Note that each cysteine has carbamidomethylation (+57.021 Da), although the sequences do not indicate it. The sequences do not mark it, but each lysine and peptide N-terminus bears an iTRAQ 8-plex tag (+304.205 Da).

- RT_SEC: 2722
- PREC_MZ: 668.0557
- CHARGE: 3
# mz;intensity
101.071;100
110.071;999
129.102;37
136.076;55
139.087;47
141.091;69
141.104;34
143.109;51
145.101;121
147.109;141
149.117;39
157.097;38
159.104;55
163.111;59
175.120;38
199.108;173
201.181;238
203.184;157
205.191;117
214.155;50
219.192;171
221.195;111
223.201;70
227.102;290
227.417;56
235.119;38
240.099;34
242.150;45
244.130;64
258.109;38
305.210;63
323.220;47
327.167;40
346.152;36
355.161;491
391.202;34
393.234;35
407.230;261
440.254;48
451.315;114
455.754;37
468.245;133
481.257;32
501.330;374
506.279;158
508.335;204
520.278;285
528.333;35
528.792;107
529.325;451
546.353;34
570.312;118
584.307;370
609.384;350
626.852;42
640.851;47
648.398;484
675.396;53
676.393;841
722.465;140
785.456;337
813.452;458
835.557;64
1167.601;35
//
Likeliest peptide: no reliable match
Measured neutral mass: 2001.145 Da

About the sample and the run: The material is from Capra hircus. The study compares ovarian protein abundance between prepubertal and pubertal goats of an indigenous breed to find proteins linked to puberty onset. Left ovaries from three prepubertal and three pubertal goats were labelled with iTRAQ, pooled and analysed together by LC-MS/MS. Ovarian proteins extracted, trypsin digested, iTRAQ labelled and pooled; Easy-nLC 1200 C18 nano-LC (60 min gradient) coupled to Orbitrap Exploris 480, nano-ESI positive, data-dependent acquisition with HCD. Experimental condition: strain: Anhui white goat; material: ovary; itraq mix: prepubertal and pubertal ovaries. Protease: trypsin.